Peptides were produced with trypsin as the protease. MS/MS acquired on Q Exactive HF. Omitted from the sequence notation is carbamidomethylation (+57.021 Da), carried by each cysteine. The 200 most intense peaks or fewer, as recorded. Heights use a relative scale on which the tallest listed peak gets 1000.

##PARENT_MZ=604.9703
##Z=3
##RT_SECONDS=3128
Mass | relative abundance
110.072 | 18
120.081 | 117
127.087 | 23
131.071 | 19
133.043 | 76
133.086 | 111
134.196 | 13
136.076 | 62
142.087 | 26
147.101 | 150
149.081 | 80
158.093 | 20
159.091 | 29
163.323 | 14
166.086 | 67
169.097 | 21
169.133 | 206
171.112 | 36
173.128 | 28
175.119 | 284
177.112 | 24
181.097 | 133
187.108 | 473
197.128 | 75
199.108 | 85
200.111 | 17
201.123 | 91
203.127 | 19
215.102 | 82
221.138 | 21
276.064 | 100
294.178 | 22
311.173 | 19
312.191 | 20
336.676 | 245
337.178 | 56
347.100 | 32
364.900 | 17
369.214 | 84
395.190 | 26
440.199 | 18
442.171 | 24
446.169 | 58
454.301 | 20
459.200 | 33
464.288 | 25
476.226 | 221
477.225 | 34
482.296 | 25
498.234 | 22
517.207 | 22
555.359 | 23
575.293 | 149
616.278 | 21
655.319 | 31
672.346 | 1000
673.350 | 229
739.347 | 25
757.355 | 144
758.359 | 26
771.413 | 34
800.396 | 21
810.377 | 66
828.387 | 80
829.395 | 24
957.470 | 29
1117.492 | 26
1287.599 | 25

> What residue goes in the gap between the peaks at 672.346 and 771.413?
Measured gap 99.067 versus residue mass 99.068: a match to valine (V).

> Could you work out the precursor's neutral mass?
Computed: 1811.889 Da. Method: (m/z − 1.00728) × 3.

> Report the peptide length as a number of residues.
Residue count: 16.

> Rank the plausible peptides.
DVPTIGLCDAVPVWDR
Reliability: firm
Also possible: none close

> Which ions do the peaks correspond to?
- y1, 175.119
- y3, 476.226
- y4, 575.293
- y5, 672.346
- y5^2, 336.676
- y6, 771.413
- y8, 957.470
- b2, 215.102
- y1-NH3, 158.093
- y3-NH3, 459.200
- y5-NH3, 655.319
- b4-H2O, 395.190
- a2, 187.108
- internal VP-CO, 169.133
- internal IG, 171.112
- internal PT-H2O, 181.097
- internal VP, 197.128
- internal PT, 199.108
- internal CD, 276.064
- internal PTI, 312.191
- internal CDA, 347.100
- internal PTIG, 369.214
- internal GLCD, 446.169
- internal PTIGL, 482.296
- internal PVWD, 498.234
- immonium C(cam), 133.043
- immonium W, 159.091
- internal PT+i, 200.111
- y5^2+i, 337.178
- y3+i, 477.225
- y5+i, 673.350

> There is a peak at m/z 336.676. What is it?
Peak at m/z 336.676, assigned y5^2: the last 5 residues (PVWDR), charge 2+.

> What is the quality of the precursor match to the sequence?
Calculated m/z 604.9698 implies an error of +0.8 ppm.

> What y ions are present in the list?
y1, y3, y4, y5, y6 and y8.